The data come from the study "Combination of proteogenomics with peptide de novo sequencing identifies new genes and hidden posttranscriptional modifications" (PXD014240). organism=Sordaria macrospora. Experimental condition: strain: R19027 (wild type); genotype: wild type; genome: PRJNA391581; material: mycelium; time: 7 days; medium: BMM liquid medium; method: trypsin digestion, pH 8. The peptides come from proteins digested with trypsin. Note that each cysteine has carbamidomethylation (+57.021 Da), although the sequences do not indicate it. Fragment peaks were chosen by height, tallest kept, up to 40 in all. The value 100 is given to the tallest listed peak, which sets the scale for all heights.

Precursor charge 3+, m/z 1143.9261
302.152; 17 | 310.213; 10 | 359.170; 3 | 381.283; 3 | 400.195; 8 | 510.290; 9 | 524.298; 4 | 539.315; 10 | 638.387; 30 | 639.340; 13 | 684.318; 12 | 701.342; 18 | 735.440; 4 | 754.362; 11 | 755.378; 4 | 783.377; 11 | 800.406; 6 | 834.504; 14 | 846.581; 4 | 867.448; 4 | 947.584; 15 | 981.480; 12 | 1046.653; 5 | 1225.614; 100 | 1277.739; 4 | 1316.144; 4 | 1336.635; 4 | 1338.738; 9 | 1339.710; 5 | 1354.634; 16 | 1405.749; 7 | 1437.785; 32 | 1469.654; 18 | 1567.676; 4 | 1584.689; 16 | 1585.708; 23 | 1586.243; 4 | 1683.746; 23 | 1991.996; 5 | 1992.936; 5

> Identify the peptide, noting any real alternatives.
* MAVVNWVPVKVDVPVIVDDEPFNLDEYLSK | 99%

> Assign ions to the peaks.
510.290 → y4
639.340 → y5
754.362 → y6
867.448 → y7
981.480 → y8
1225.614 → y10
1354.634 → y11
1469.654 → y12
1584.689 → y13
1683.746 → y14
302.152 → b3
701.342 → b6
800.406 → b7
1338.738 → b12
1437.785 → b13
1336.635 → y11-H2O
1567.676 → y13-NH3
684.318 → b6-NH3
783.377 → b7-NH3
310.213 → PVI internal
359.170 → PFN internal
400.195 → VNW internal
539.315 → PVKVD internal
638.387 → PVKVDV internal

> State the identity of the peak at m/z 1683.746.
What appears at m/z 1683.746 is y14, namely the last 14 residues (VDDEPFNLDEYLSK), charge 1+.

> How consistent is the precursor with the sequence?
Using the theoretical m/z of 1143.9265, one obtains an error of -0.4 ppm.

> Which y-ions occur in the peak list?
y4, y5, y6, y7, y8, y10, y11, y12, y13 and y14.